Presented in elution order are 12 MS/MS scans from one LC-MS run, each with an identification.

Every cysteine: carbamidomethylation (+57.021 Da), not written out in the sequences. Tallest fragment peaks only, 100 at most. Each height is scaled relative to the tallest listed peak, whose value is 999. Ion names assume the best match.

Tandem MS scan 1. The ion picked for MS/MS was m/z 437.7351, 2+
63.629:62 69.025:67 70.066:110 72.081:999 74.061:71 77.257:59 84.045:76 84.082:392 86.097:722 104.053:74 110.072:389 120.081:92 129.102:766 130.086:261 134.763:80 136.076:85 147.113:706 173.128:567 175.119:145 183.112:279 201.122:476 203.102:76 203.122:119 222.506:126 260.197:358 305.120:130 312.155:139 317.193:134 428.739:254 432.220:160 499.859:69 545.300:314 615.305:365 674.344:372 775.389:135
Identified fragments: 175.119 = y1 | 317.193 = y3 | 432.220 = y4 | 545.300 = y5 | 674.344 = y6 | 775.389 = y7 | 201.122 = b2 | 183.112 = b2-H2O | 312.155 = b3-H2O | 173.128 = a2 | 72.081 = imm. V | 74.061 = imm. T | 84.045 = imm. E-H2O | 86.097 = imm. L/I
Likeliest peptide: VTEIDAAR (99%)
Protein match: Staphylococcal nuclease domain-containing protein 1 (PSYICH_LOCUS7864, A0A9P0CYG5) | Measured neutral mass: 873.456 Da

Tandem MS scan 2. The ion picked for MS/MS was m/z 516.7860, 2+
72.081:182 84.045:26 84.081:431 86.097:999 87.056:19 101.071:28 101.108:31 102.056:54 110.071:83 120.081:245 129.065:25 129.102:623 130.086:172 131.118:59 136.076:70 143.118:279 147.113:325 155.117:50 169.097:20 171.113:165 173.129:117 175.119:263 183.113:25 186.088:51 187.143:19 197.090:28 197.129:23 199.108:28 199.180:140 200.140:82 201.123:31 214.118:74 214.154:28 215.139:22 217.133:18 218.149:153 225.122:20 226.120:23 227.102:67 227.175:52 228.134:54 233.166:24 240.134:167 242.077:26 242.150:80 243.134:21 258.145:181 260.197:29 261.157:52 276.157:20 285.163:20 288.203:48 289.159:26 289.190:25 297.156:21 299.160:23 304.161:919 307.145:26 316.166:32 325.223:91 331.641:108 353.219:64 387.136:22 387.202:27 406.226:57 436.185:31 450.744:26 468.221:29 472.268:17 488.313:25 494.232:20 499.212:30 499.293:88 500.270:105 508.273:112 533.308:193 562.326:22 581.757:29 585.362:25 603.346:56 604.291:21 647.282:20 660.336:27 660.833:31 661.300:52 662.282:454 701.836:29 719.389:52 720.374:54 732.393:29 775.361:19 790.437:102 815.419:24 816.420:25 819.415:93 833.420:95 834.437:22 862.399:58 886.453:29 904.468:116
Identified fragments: 147.113 = y1 | 218.149 = y2 | 289.190 = y3 | 533.308 = y5 | 719.389 = y6 | 833.420 = y7 | 904.468 = y8 | 200.140 = b2 | 500.270 = b4 | 299.160 = b5^2 | 815.419 = b7 | 886.453 = b8 | 129.102 = y1-H2O | 130.086 = y1-NH3 | 201.123 = y2-NH3 | 183.113 = b2-NH3 | 297.156 = b3-NH3 | 101.108 = a1 | 472.268 = a4 | 508.273 = prec-NH3^2 | 84.081 = imm. K-NH3 | 87.056 = imm. N | 120.081 = imm. F | 816.420 = b7 13C
Likeliest peptide: KANWPFAAK (99%)
Protein match: NADH dehydrogenase [ubiquinone] 1 beta subcomplex subunit 7 (PSYICH_LOCUS15451, A0A9P0DB35) | Measured neutral mass: 1031.557 Da

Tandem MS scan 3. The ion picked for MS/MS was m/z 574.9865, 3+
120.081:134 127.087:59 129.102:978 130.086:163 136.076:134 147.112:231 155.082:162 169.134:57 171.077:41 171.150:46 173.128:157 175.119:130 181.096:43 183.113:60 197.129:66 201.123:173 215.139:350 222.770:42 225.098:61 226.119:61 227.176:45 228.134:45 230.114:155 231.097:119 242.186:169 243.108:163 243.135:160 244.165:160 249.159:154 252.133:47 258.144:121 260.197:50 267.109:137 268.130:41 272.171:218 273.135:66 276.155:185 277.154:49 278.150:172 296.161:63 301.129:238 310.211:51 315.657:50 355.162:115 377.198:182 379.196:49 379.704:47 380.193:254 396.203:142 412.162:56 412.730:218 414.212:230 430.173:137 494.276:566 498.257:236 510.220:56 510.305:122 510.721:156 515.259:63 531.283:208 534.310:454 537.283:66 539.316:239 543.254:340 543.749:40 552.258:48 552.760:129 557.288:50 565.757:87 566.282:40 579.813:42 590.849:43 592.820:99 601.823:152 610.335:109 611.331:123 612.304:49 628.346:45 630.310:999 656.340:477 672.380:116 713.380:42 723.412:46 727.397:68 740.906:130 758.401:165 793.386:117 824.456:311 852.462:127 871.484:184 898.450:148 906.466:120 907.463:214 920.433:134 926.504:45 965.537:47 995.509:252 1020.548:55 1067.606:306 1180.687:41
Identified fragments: 147.112 = y1 | 276.155 = y2 | 630.310 = y5 | 315.657 = y5^2 | 758.401 = y6 | 379.704 = y6^2 | 871.484 = y7 | 1067.606 = y9 | 534.310 = y9^2 | 1180.687 = y10 | 590.849 = y10^2 | 672.380 = y11^2 | 740.906 = y12^2 | 494.276 = y12^3 | 243.135 = b2 | 380.193 = b3 | 543.254 = b4 | 656.340 = b5 | 377.198 = b6^2 | 852.462 = b7 | 965.537 = b8 | 129.102 = y1-H2O | 130.086 = y1-NH3 | 258.144 = y2-H2O | 612.304 = y5-H2O | 215.139 = a2 | 515.259 = a4 | 628.346 = a5 | 310.211 = int IPV | 355.162 = int PQE | 412.162 = int EHY-H2O | 414.212 = int HYI | 430.173 = int EHY | 136.076 = imm. Y
Likeliest peptide: IEHYIPVLKPQEEK (99%)
Protein match: Uncharacterized protein (PSYICH_LOCUS10826, A0A9P0CZT8) | Measured neutral mass: 1721.938 Da

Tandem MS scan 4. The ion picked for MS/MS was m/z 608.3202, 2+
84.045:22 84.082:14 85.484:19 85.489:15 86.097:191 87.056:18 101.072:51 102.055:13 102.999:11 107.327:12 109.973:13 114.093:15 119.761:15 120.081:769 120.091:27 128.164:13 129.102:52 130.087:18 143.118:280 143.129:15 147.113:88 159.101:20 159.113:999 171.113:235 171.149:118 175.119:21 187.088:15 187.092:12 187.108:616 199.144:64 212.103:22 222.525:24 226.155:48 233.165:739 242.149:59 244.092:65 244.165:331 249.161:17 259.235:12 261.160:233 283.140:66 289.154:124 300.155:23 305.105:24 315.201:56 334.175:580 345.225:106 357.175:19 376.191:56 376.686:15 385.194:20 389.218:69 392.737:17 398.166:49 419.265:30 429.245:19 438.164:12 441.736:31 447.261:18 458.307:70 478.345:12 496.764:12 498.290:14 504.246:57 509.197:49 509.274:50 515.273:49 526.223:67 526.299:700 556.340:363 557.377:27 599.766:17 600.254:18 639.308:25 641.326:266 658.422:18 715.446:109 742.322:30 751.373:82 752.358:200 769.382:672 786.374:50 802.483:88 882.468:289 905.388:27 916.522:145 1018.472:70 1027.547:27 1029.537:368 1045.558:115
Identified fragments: 147.113 = y1 | 244.165 = y2 | 315.201 = y3 | 429.245 = y4 | 526.299 = y5 | 641.326 = y6 | 769.382 = y7 | 385.194 = y7^2 | 882.468 = y8 | 441.736 = y8^2 | 1029.537 = y9 | 515.273 = y9^2 | 187.108 = b2 | 334.175 = b3 | 447.261 = b4 | 129.102 = y1-H2O | 130.087 = y1-NH3 | 226.155 = y2-H2O | 509.274 = y5-NH3 | 751.373 = y7-H2O | 752.358 = y7-NH3 | 376.191 = y7-H2O^2 | 376.686 = y7-NH3^2 | 159.113 = a2 | 419.265 = a4 | 212.103 = int PN | 233.165 = int FI-CO | 242.149 = int IQ | 244.092 = int QD | 261.160 = int FI | 283.140 = int PNA | 357.175 = int IQD | 389.218 = int FIQ | 398.166 = int DPNA | 504.246 = int FIQD | 84.045 = imm. Q-NH3 | 84.082 = imm. K-NH3 | 86.097 = imm. L/I | 87.056 = imm. N | 101.072 = imm. Q | 120.081 = imm. F
Likeliest peptide: SVFIQDPNAPK (99%)
Protein match: Fatty acid synthase (PSYICH_LOCUS15116, A0A9P0DBQ1) | Measured neutral mass: 1214.626 Da

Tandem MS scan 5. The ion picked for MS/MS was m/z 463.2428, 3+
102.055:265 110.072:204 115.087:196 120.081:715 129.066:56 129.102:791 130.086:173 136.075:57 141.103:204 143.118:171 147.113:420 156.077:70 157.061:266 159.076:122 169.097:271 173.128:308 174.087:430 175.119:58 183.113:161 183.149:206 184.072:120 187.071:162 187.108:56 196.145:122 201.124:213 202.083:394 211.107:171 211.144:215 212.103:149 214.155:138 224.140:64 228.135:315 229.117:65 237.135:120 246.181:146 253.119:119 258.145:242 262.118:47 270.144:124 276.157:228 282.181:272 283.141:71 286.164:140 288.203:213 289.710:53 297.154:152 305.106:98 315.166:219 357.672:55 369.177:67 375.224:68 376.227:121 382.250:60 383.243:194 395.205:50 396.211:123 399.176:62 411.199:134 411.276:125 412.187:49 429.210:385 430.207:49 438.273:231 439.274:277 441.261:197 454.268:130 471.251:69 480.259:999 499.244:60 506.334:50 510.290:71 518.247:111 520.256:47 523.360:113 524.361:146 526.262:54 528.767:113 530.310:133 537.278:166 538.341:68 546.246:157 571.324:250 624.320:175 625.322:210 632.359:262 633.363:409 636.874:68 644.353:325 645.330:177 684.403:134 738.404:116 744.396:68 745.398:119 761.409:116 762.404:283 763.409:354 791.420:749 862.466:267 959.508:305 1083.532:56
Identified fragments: 147.113 = y1 | 246.181 = y2 | 383.243 = y3 | 530.310 = y4 | 644.353 = y5 | 791.420 = y6 | 396.211 = y6^2 | 862.466 = y7 | 959.508 = y8 | 480.259 = y8^2 | 537.278 = y9^2 | 202.083 = b2 | 315.166 = b3 | 429.210 = b4 | 526.262 = b5 | 129.102 = y1-H2O | 130.086 = y1-NH3 | 528.767 = y9-NH3^2 | 184.072 = b2-H2O | 297.154 = b3-H2O | 411.199 = b4-H2O | 412.187 = b4-NH3 | 174.087 = a2 | 283.141 = int NPA | 399.176 = int NFH | 430.207 = int NPAF | 546.246 = int FNFH | 110.072 = imm. H | 120.081 = imm. F
Likeliest peptide: NSINPAFNFHVK (99%)
Protein match: Apolipophorin (PSYICH_LOCUS3168, A0A9P0CET2) | Measured neutral mass: 1386.707 Da

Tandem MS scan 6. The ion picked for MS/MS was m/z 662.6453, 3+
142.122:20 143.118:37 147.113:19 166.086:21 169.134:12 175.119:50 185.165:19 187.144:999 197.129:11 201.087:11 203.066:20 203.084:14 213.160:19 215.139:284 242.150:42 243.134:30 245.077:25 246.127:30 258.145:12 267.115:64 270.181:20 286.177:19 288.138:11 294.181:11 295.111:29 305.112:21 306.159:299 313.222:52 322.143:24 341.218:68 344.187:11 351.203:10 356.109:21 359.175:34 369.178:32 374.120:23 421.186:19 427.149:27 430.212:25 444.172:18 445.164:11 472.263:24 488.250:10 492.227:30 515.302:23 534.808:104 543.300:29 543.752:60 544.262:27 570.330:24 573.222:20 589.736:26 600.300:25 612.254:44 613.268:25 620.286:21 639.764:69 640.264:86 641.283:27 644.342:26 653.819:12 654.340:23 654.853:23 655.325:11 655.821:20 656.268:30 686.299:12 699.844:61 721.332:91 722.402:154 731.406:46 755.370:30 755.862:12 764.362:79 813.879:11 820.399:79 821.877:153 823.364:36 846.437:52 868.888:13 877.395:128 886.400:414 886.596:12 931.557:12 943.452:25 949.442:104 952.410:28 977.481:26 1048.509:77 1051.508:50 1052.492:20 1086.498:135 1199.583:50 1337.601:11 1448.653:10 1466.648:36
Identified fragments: 175.119 = y1 | 306.159 = y2 | 421.186 = y3 | 492.227 = y4 | 620.286 = y5 | 721.332 = y6 | 820.399 = y7 | 949.442 = y8 | 1086.498 = y9 | 543.752 = y9^2 | 1199.583 = y10 | 600.300 = y10^2 | 699.844 = y12^2 | 764.362 = y13^2 | 821.877 = y14^2 | 886.400 = y15^2 | 215.139 = b2 | 655.325 = y11-H2O^2 | 877.395 = y15-H2O^2 | 197.129 = b2-H2O | 641.283 = b6-H2O | 187.144 = a2 | 201.087 = int EA | 242.150 = int QL | 243.134 = int LE | 245.077 = int ED | 356.109 = int EDE-H2O | 374.120 = int EDE | 444.172 = int DEAQ
Likeliest peptide: TLEDEAQLHEVTQADMR (99%)
Protein match: Myosin heavy chain, non-muscle (PSYICH_LOCUS2261, A0A9P0CKH4) | Measured neutral mass: 1984.914 Da

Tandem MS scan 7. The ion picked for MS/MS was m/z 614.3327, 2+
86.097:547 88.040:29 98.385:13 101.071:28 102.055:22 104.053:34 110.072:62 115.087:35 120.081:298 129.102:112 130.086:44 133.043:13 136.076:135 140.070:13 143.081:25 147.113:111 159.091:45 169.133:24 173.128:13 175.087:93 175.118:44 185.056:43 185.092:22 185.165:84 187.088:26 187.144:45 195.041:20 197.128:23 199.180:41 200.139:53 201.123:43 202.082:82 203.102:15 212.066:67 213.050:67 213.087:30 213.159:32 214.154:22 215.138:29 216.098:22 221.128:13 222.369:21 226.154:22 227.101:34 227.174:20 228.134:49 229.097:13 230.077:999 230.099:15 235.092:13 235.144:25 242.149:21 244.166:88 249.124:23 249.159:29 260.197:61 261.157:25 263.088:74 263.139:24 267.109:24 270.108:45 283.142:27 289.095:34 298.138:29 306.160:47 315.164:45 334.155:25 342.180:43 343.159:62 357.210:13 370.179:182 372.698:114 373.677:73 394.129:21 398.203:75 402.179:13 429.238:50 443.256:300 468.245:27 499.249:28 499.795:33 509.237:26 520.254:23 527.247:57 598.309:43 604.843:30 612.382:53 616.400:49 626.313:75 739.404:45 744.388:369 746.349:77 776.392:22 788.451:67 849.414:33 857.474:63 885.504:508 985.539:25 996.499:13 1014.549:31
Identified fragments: 147.113 = y1 | 260.197 = y2 | 616.400 = y6 | 788.451 = y8 | 885.504 = y9 | 443.256 = y9^2 | 499.795 = y10^2 | 230.077 = b2 | 343.159 = b3 | 129.102 = y1-H2O | 130.086 = y1-NH3 | 357.210 = y7-H2O^2 | 212.066 = b2-H2O | 213.050 = b2-NH3 | 88.040 = a1 | 202.082 = a2 | 315.164 = a3 | 185.165 = int LV-CO | 200.139 = int NL-CO | 213.159 = int LV | 228.134 = int NL | 270.108 = int PGD | 527.247 = int PGDSGL | 86.097 = imm. L/I
Likeliest peptide: DNLPGDSGLVLK (99%)
Protein match: Calnexin (PSYICH_LOCUS1713, A0A9P0CJI2) | Measured neutral mass: 1226.651 Da

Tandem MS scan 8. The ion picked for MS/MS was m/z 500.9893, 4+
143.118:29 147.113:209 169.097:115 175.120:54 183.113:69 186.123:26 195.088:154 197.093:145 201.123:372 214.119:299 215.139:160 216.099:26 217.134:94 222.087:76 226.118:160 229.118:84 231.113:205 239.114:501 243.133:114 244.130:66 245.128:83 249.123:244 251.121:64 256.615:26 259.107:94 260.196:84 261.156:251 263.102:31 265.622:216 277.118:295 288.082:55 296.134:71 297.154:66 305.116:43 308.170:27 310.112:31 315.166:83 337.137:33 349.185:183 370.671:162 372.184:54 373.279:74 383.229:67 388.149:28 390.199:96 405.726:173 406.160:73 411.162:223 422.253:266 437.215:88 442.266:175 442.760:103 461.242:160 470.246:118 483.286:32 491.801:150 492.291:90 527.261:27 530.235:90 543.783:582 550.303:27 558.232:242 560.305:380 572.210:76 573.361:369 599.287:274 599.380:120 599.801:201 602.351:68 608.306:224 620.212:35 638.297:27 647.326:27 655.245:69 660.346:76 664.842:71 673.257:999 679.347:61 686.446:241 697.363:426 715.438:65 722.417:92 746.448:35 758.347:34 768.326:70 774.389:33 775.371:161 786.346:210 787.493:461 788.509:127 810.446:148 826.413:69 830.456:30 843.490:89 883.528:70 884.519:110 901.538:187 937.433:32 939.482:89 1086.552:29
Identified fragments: 147.113 = y1 | 261.156 = y2 | 390.199 = y3 | 560.305 = y5 | 697.363 = y6 | 349.185 = y6^2 | 810.446 = y7 | 405.726 = y7^2 | 939.482 = y8 | 470.246 = y8^2 | 1086.552 = y9 | 543.783 = y9^2 | 608.306 = y10^2 | 664.842 = y11^2 | 239.114 = b2 | 296.134 = b3 | 411.162 = b4 | 558.232 = b5 | 673.257 = b6 | 337.137 = b6^2 | 786.346 = b7 | 244.130 = y2-NH3 | 372.184 = y3-H2O | 679.347 = y6-H2O | 461.242 = y8-H2O^2 | 655.245 = b6-H2O | 768.326 = b7-H2O | 530.235 = a5 | 758.347 = a7 | 195.088 = int HG | 201.123 = int DL-CO | 215.139 = int LE-CO | 229.118 = int DL | 243.133 = int LE | 249.123 = int EF-CO | 259.107 = int EF-H2O | 263.102 = int DF | 277.118 = int EF | 308.170 = int IHG | 310.112 = int HGD | 388.149 = int EFE-H2O | 406.160 = int EFE | 437.215 = int EIHG | 527.261 = int FEIH
Likeliest peptide: THGDFDLEFEIHGLENK (99%)
Protein match: Apolipophorin (PSYICH_LOCUS3168, A0A9P0CET2) | Measured neutral mass: 1999.928 Da
Probably co-isolated: VNTLAELLK (2+), giving 214.119 = b2 | 260.196 = y2 | 315.166 = b3 | 373.279 = y3 | 573.361 = y5 | 686.446 = y6 | 787.493 = y7 | 901.538 = y8

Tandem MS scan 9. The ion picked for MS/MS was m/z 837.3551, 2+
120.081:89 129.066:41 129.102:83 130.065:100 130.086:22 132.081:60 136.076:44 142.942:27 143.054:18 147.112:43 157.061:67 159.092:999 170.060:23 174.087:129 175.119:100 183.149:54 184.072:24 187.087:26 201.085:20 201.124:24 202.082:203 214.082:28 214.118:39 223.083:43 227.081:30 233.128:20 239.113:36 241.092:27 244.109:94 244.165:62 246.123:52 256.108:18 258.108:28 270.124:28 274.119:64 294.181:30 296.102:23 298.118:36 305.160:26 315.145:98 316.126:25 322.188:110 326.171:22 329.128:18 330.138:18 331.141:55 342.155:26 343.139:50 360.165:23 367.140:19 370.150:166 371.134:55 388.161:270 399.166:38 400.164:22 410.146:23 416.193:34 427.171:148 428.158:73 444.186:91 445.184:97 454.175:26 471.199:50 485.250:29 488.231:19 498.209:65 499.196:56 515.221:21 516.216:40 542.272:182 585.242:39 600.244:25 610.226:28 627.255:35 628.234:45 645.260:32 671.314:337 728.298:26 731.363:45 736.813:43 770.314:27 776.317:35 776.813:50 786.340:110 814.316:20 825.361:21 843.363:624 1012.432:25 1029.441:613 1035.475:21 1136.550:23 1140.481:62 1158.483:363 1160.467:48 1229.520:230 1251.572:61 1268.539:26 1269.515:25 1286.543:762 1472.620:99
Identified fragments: 175.119 = y1 | 322.188 = y2 | 485.250 = y3 | 542.272 = y4 | 671.314 = y5 | 786.340 = y6 | 843.363 = y7 | 1029.441 = y8 | 515.221 = y8^2 | 1158.483 = y9 | 1229.520 = y10 | 1286.543 = y11 | 1472.620 = y12 | 736.813 = y12^2 | 202.082 = b2 | 388.161 = b3 | 445.184 = b4 | 516.216 = b5 | 645.260 = b6 | 305.160 = y2-NH3 | 1140.481 = y9-H2O | 1268.539 = y11-H2O | 1269.515 = y11-NH3 | 728.298 = y12-NH3^2 | 184.072 = b2-H2O | 370.150 = b3-H2O | 371.134 = b3-NH3 | 427.171 = b4-H2O | 428.158 = b4-NH3 | 498.209 = b5-H2O | 499.196 = b5-NH3 | 627.255 = b6-H2O | 628.234 = b6-NH3 | 814.316 = b7-NH3 | 174.087 = a2 | 360.165 = a3 | 129.066 = int GA | 201.085 = int AE | 244.109 = int WG | 246.123 = int SW-CO | 256.108 = int SW-H2O | 258.108 = int GAE | 274.119 = int SW | 298.118 = int EW-H2O | 315.145 = int WGA | 316.126 = int EW | 331.141 = int SWG | 444.186 = int WGAE | 120.081 = imm. F | 136.076 = imm. Y | 159.092 = imm. W
Likeliest peptide: NSWGAEWGDEGYFR (99%)
Protein match: Uncharacterized protein (PSYICH_LOCUS10427, A0A9P0CU24) | Measured neutral mass: 1672.696 Da

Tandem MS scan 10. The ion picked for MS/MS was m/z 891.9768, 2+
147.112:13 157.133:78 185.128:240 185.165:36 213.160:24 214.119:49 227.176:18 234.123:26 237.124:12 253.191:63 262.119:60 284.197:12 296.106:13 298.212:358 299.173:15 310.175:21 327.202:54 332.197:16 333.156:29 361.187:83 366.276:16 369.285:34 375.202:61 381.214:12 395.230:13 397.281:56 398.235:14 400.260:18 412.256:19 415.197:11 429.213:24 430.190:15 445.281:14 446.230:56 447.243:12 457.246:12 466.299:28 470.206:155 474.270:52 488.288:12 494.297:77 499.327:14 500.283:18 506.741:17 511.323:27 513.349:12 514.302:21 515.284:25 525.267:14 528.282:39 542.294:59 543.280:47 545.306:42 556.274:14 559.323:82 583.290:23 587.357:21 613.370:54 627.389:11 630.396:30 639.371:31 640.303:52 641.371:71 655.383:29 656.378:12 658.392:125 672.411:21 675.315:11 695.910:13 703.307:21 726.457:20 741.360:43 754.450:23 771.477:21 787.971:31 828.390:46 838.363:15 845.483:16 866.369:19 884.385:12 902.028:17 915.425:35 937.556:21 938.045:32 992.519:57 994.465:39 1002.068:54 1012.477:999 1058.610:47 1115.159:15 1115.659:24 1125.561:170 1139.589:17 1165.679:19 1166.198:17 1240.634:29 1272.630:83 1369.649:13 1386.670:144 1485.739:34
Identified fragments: 147.112 = y1 | 310.175 = y2 | 470.206 = y3 | 583.290 = y4 | 741.360 = y6 | 828.390 = y7 | 915.425 = y8 | 1012.477 = y9 | 506.741 = y9^2 | 1125.561 = y10 | 1272.630 = y11 | 1386.670 = y12 | 1485.739 = y13 | 185.128 = b2 | 298.212 = b3 | 397.281 = b4 | 511.323 = b5 | 658.392 = b6 | 771.477 = b7 | 994.465 = y9-H2O | 1369.649 = y12-NH3 | 494.297 = b5-NH3 | 641.371 = b6-NH3 | 754.450 = b7-NH3 | 937.556 = b9-H2O | 157.133 = a2 | 369.285 = a4 | 630.396 = a6 | 185.165 = int LV-CO | 213.160 = int LV | 214.119 = int VN | 227.176 = int LL | 234.123 = int NF-CO | 262.119 = int NF | 327.202 = int LVN | 361.187 = int VNF | 375.202 = int NFI | 430.190 = int PSSTG | 474.270 = int LVNF | 543.280 = int PSSTGI
Likeliest peptide: ALLVNFIPSSTGICYK (99%)
Protein match: Uncharacterized protein (PSYICH_LOCUS14928, A0A9P0GMS7) | Measured neutral mass: 1781.939 Da

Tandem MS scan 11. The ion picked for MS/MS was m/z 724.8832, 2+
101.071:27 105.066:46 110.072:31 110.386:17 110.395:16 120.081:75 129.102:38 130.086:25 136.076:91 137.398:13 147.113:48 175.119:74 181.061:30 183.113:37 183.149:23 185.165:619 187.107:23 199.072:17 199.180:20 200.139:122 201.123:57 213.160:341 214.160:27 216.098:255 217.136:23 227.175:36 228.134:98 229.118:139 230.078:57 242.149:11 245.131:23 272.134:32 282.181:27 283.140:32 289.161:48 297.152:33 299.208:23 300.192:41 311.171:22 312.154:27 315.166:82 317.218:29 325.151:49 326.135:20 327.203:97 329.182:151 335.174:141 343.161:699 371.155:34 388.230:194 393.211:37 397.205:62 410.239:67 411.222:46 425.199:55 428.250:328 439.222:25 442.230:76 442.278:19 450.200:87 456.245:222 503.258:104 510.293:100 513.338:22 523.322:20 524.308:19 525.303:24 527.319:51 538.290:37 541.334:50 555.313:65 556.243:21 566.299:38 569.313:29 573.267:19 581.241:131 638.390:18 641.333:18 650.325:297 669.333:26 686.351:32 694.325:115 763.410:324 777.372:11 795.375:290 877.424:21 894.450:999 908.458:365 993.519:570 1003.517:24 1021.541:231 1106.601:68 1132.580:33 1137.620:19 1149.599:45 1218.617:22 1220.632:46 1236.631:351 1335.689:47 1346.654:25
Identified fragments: 175.119 = y1 | 289.161 = y2 | 388.230 = y3 | 503.258 = y4 | 650.325 = y5 | 763.410 = y6 | 894.450 = y7 | 993.519 = y8 | 1106.601 = y9 | 229.118 = b2 | 343.161 = b3 | 456.245 = b4 | 555.313 = b5 | 686.351 = b6 | 272.134 = y2-NH3 | 877.424 = y7-NH3 | 325.151 = b3-H2O | 326.135 = b3-NH3 | 439.222 = b4-NH3 | 538.290 = b5-NH3 | 669.333 = b6-NH3 | 201.123 = a2 | 315.166 = a3 | 527.319 = a5 | 200.139 = int NL-CO | 217.136 = int MI-CO | 228.134 = int NL | 230.078 = int DN | 245.131 = int MI | 327.203 = int NLV | 442.230 = int DNLV | 120.081 = imm. F
Likeliest peptide: LDNLVMIFDVNR (99%)
Protein match: transketolase (PSYICH_LOCUS4261, A0A9P0CRY4) | Measured neutral mass: 1447.752 Da
Probably co-isolated: IVSQLLTLMDGMK (2+), giving 147.113 = y1 | 213.160 = b2 | 300.192 = b3 | 335.174 = y3 | 428.250 = b4 | 450.200 = y4 | 541.334 = b5 | 581.241 = y5 | 694.325 = y6 | 795.375 = y7 | 908.458 = y8 | 1021.541 = y9 | 1149.599 = y10 | 1236.631 = y11

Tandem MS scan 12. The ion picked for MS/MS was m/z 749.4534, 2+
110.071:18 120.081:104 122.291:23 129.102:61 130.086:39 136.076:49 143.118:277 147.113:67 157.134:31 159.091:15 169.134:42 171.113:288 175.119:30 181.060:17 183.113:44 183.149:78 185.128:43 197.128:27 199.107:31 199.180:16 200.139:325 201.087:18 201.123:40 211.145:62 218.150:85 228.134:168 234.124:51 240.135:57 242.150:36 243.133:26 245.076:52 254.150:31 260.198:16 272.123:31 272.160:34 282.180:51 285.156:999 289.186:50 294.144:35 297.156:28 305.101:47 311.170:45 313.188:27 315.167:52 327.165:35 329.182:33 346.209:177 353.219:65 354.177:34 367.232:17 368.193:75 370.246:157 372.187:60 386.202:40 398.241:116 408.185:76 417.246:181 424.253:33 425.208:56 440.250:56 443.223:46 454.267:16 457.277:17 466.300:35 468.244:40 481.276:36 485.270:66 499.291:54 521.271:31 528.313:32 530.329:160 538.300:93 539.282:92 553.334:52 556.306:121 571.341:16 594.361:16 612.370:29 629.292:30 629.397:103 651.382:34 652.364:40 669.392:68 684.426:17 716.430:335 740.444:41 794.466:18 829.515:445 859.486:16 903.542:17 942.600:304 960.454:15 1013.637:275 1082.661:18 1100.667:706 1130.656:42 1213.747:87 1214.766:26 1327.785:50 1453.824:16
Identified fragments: 147.113 = y1 | 218.150 = y2 | 289.186 = y3 | 346.209 = y4 | 417.246 = y5 | 530.329 = y6 | 629.397 = y7 | 716.430 = y8 | 829.515 = y9 | 942.600 = y10 | 1013.637 = y11 | 1100.667 = y12 | 1213.747 = y13 | 1327.785 = y14 | 171.113 = b2 | 285.156 = b3 | 398.241 = b4 | 485.270 = b5 | 556.306 = b6 | 669.392 = b7 | 129.102 = y1-H2O | 130.086 = y1-NH3 | 200.139 = y2-H2O | 201.123 = y2-NH3 | 272.160 = y3-NH3 | 329.182 = y4-NH3 | 612.370 = y7-NH3 | 1082.661 = y12-H2O | 468.244 = b5-NH3 | 538.300 = b6-H2O | 539.282 = b6-NH3 | 651.382 = b7-H2O | 652.364 = b7-NH3 | 143.118 = a2 | 370.246 = a4 | 457.277 = a5 | 528.313 = a6 | 740.444 = prec-H2O^2 | 157.134 = int AI-CO | 185.128 = int AI | 228.134 = int IN | 242.150 = int LAG | 297.156 = int NIS-H2O | 313.188 = int LAGA | 315.167 = int NIS | 386.202 = int NISA
Likeliest peptide: GINISAIISVLAGAAK (99%)
Protein match: Uncharacterized protein (PSYICH_LOCUS15704, A0A9P0DBL2) | Measured neutral mass: 1496.892 Da

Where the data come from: The material is from Psylliodes chrysocephalus. Sample conditions: material: whole body, adult females (pool of 4). Digestion was done with trypsin. The instrument was Q Exactive, and the fragmentation method was HCD.